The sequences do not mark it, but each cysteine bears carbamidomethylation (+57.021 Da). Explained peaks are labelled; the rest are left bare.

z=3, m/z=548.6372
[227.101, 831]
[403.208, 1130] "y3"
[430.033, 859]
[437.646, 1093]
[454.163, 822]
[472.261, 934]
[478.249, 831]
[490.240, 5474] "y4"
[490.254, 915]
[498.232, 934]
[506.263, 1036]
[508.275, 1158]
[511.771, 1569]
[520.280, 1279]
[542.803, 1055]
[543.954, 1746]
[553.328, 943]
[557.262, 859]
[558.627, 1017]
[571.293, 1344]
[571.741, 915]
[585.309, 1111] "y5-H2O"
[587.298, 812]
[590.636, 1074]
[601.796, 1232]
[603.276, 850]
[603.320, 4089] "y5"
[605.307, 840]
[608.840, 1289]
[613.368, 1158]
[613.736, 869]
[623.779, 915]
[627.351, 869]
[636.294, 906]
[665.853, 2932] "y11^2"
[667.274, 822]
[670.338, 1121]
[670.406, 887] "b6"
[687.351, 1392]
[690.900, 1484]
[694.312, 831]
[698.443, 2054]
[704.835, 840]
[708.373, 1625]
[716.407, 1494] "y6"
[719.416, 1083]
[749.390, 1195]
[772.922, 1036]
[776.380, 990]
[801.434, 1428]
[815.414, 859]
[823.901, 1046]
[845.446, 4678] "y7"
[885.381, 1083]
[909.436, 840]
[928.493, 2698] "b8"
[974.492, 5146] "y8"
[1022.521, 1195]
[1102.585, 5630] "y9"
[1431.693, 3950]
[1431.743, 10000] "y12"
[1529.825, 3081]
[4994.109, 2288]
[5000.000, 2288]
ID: LVTDLKEELLSNNR
P(correct): 0.99
Mods: none; Error: +0.5 ppm; Explained intensity: 42%; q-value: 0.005; Order not shown by the fragments: L1-V2, D4-L5, N12-R14

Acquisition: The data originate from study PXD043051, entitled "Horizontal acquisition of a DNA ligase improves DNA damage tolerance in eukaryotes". Sample: Adineta vaga. Recorded for this sample: material: whole animal soluble protein extract. enzyme=trypsin. Instrument for these spectra: timsTOF Pro.